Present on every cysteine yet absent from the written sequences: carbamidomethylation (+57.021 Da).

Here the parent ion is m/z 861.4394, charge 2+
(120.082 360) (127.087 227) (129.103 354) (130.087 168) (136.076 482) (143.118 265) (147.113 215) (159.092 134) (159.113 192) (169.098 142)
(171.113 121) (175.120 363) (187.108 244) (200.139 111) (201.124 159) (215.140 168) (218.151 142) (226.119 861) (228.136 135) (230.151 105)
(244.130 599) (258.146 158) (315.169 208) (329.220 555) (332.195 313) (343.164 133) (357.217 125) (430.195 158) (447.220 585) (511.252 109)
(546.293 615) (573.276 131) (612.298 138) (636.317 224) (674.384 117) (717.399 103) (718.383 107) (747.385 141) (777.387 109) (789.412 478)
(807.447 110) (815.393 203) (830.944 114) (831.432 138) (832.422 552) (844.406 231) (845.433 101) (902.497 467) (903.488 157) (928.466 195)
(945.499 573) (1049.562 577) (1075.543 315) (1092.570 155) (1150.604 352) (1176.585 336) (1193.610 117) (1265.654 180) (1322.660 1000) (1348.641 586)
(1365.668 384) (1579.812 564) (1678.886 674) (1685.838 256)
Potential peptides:
* VSGLGDTFIDK[Carbamyl]VDNAK, probable
Mods: carbamylation on K11
Molecular formula: C74H120N20O27
Error: +0.6 ppm
Matched intensity: 59%
Observed mass: 1720.864 Da
Order taken from the database: V1-S2, G5-D6
Fragment annotation: 120.082 (imm. F), 129.103 (y1-H2O+), 130.087 (y1-NH3+), 143.118 (GL-CO internal), 147.113 (y1+), 159.113 (a2+), 169.098 (b2-H2O+), 171.113 (GL internal), 187.108 (b2+), 200.139 (y2-H2O+), 201.124 (y2-NH3+), 218.151 (y2+), 226.119 (b3-H2O+), 228.136 (GLG internal), 244.130 (b3+), 258.146 (SGL internal), 315.169 (y3-NH3+), 329.220 (a4+), 332.195 (y3+), 343.164 (GLGD internal), 357.217 (b4+), 430.195 (y4-NH3+), 447.220 (y4+), 511.252 (b6-H2O+), 546.293 (y5+), 612.298 (b7-H2O+), 717.399 (y6+), 777.387 (b8+), 815.393 (y7-NH3+), 832.422 (y7+), 928.466 (y8-NH3+), 945.499 (y8+), 1075.543 (y9-NH3+), 1092.570 (y9+), 1176.585 (b11+), 1193.610 (y10+), 1348.641 (y12-NH3+), 1365.668 (y12+)

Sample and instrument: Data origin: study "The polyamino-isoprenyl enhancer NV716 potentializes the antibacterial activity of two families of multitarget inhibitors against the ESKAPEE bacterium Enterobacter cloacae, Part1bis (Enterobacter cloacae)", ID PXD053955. The sample was taken from Enterobacter cloacae. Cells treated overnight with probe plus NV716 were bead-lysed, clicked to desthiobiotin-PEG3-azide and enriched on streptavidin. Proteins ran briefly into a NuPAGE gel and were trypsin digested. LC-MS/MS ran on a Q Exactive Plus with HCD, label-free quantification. The sample: strain: ATCC 23355; material: cell lysate; extract: streptavidin enrichment of click-labelled proteins. Protease: trypsin. The measurements were made on Q Exactive Plus. These are deconvoluted peaks, so an ion of higher charge, the precursor included, can appear at its 1+ m/z.